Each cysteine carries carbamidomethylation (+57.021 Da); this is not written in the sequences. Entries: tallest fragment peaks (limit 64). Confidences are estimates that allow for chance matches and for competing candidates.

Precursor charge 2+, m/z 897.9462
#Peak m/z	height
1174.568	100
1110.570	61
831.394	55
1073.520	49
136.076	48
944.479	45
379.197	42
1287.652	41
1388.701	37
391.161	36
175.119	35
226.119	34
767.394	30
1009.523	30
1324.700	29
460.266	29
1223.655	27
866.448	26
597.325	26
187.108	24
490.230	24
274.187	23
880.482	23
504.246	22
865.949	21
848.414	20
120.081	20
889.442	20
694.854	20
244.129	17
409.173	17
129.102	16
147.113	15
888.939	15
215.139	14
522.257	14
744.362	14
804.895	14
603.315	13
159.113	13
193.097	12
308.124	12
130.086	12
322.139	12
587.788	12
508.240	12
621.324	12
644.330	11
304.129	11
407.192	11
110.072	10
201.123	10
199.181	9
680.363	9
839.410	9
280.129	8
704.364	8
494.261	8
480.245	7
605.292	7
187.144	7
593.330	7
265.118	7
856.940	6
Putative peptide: VSGYTLTELSM[+15.9949]HWVR
How sure: very strong
Monoisotopic mass: 1793.8771 Da
Precursor error: +0.4 ppm
Bonds covered: 14 of 14
Neutral mass: 1793.878 Da
Stretches of unproven order: none
Assignments: 110.072 [imm(H)], 136.076 [imm(Y)], 159.113 [a2], 175.119 [y1], 187.108 [b2], 187.144 [int(TL-CO)], 201.123 [int(LS)], 215.139 [int(TL)], 226.119 [b3-H2O], 244.129 [b3], 265.118 [int(YT)], 274.187 [y2], 304.129 [int(GYT-H2O)], 308.124 [int(SGY)], 322.139 [int(GYT)], 379.197 [a4], 407.192 [b4], 409.173 [int(SGYT)], 460.266 [y3], 480.245 [a5], 490.230 [b5-H2O], 508.240 [b5], 587.788 [y9++], 593.330 [a6], 597.325 [y4], 603.315 [b6-H2O], 621.324 [b6], 644.330 [y10++], 680.363 [y5-CH4SO], 694.854 [y11++], 704.364 [b7-H2O], 744.362 [y5], 767.394 [y6-CH4SO], 804.895 [y13++], 831.394 [y6], 839.410 [y14-H2O++], 848.414 [y14++], 865.949 [precursor-CH4SO++], 866.448 [precursor-CH4SO++ iso1], 880.482 [y7-CH4SO], 888.939 [precursor-H2O++], 889.442 [precursor-H2O++ iso1], 944.479 [y7], 1009.523 [y8-CH4SO], 1073.520 [y8], 1110.570 [y9-CH4SO], 1174.568 [y9], 1223.655 [y10-CH4SO], 1287.652 [y10], 1324.700 [y11-CH4SO], 1388.701 [y11]

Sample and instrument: Organism: Homo sapiens. Enzyme used for proteolysis: trypsin. Fragmentation type: HCD.